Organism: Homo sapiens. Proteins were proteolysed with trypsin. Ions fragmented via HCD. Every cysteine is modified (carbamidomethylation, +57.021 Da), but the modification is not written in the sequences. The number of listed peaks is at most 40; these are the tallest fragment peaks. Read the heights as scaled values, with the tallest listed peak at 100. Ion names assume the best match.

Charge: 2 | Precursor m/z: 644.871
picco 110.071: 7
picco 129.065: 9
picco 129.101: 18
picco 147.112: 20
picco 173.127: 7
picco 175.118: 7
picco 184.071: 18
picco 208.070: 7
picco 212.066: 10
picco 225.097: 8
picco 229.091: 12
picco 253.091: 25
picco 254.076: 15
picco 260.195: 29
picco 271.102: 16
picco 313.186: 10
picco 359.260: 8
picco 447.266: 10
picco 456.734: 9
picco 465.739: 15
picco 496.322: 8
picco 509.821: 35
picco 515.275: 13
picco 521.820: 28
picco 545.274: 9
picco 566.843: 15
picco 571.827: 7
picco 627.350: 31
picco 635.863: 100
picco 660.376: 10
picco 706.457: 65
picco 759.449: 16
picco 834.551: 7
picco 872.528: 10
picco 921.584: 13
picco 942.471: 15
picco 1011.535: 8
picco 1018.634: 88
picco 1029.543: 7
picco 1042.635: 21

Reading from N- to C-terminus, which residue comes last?
Lysine (K).

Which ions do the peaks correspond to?
147.112	y1
260.195	y2
359.260	y3
496.322	y4
706.457	y6
834.551	y7
921.584	y8
1018.634	y9
509.821	y9^2
566.843	y10^2
271.102	b2
465.739	b8^2
1029.543	b9
515.275	b9^2
129.101	y1-H2O
253.091	b2-H2O
254.076	b2-NH3
456.734	b8-H2O^2
1011.535	b9-H2O
129.065	a1
635.863	precursor-H2O^2
313.186	internal PSK
447.266	internal PLHV
660.376	internal PSKPLH
110.071	imm. H

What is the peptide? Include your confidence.
(ac)-NNPSKPLHVIK
Assignment confidence: 0.99

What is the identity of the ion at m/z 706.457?
At m/z 706.457 the ion is y6, which denotes the last 6 residues (PLHVIK), charge 1+.